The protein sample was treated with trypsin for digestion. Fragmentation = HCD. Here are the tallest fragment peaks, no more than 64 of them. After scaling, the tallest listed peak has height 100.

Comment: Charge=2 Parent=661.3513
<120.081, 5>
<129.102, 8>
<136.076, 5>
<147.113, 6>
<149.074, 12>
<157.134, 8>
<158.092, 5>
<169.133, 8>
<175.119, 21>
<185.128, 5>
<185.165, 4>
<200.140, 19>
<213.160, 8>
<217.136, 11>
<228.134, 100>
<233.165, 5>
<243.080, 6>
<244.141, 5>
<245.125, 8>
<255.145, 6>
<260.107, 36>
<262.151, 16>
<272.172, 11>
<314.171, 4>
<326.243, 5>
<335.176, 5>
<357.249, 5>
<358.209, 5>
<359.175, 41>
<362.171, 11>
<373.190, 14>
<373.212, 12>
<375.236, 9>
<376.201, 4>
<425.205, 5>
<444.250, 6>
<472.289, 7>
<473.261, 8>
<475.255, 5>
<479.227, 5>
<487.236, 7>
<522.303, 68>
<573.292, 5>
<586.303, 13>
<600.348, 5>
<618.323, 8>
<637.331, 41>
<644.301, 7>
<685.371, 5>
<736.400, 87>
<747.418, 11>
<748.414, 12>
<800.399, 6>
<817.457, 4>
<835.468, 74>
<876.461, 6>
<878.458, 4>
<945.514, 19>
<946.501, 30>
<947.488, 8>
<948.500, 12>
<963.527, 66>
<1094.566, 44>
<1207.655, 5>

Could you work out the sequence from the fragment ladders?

Given a precursor m/z of 661.3513 and a charge of 2+, the neutral mass equals 1320.688 Da.

With water plus a proton (19.018) as the starting point, the y ladder from the C-terminus reads:
y1 175.119: +156.101 = R
y2 262.151: +87.032 = S
y3 375.236: +113.085 = L/I
y4 522.303: +147.067 = F
y5 637.331: +115.028 = D
y6 736.400: +99.069 = V
y7 835.468: +99.068 = V
y8 963.527: +128.059 = Q
y9 1094.566: +131.039 = M
y10 1207.655: +113.089 = L/I
From the end of the y ladder to the whole peptide (MH+): 114.04 = a gap consistent with N, or G + G

b fragments, read from the N-terminus, starting with one proton (1.007):
b2 228.134: +227.127 = maybe A + R, or L/I + N, or Q + V; order not shown
b3 359.175: +131.041 = M
b4 487.236: +128.061 = Q
b5 586.303: +99.067 = V
b6 685.371: +99.068 = V
b7 800.399: +115.028 = D

Reading, N- to C-terminus: [114.04]LMQVVDFLSR (unresolved stretches are given as masses). Leu and Ile weigh the same, so both are written L.

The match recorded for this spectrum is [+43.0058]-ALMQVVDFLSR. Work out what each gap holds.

The gap of 114.04 is [+43.0058]-A, calculated 114.043.
Whole peptide: calculated 1320.686 Da, measured 1320.688.

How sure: 99%
Identified fragments: 120.081: immonium F, 158.092: y1-NH3, 175.119: y1, 200.140: a2, 228.134: b2, 244.141: y2-H2O, 245.125: y2-NH3, 260.107: int. MQ, 262.151: y2, 314.171: int. VVD, 358.209: y3-NH3, 359.175: b3, 362.171: int. VDF, 373.190: int. LMQ, 375.236: y3, 473.261: y8-H2O^2+, 475.255: int. VDFL, 487.236: b4, 522.303: y4, 586.303: b5, 637.331: y5, 685.371: b6, 736.400: y6, 800.399: b7, 817.457: y7-H2O, 835.468: y7, 945.514: y8-H2O, 946.501: y8-NH3, 963.527: y8, 1094.566: y9, 1207.655: y10